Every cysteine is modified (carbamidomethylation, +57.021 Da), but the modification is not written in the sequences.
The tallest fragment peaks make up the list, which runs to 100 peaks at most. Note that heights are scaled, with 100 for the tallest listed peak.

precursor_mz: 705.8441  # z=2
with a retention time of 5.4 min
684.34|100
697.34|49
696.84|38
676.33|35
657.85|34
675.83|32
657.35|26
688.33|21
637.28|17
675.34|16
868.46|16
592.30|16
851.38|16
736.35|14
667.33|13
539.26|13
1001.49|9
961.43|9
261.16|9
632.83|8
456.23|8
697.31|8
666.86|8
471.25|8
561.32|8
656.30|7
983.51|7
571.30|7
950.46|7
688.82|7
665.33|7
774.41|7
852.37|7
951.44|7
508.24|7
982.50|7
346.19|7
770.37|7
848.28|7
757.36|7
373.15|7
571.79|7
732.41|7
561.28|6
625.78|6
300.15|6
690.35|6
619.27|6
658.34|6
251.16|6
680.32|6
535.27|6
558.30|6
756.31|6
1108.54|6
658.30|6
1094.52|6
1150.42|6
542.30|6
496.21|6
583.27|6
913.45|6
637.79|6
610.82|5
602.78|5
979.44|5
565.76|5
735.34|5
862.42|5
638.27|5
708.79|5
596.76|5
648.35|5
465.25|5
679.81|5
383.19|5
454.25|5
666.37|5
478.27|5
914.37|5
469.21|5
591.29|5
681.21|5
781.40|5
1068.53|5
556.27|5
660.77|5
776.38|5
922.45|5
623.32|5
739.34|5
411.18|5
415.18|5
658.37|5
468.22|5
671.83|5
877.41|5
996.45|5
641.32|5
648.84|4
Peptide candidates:
- EVAEAHVDQK(+43.01)NK (0.85)
PTMs: carbamylation on K10 | Molecular formula: C58H95N19O22 | Error: -11.5 ppm | Share of listed intensity explained: 29% | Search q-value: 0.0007 | Precursor neutral mass: 1409.674 Da
Peak annotations: 697.34 -> precursor-NH3(2+), 696.84 -> precursor-H2O(2+), 637.28 -> b6, 675.34 -> y5, 851.38 -> b8, 736.35 -> b7, 961.43 -> b9-H2O, 261.16 -> y2, 632.83 -> y11-NH3(2+), 456.23 -> y7(2+), 983.51 -> y8 13C, 774.41 -> y6, 951.44 -> a9, 982.50 -> y8, 757.36 -> y6-NH3, 300.15 -> b3, 619.27 -> b6-H2O, 658.30 -> y5-NH3, 1094.52 -> y9-NH3, 542.30 -> y4-H2O, 583.27 -> y10-NH3(2+), 979.44 -> b9, 556.27 -> y9(2+), 411.18 -> b4-H2O, 641.32 -> y11(2+)

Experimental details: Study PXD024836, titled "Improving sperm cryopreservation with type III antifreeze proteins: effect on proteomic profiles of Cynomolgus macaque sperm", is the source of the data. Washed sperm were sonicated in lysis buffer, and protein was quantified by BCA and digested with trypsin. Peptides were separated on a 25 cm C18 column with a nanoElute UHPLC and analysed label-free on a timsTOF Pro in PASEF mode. Proteolysis was carried out with trypsin. Instrument for these spectra: timsTOF Pro.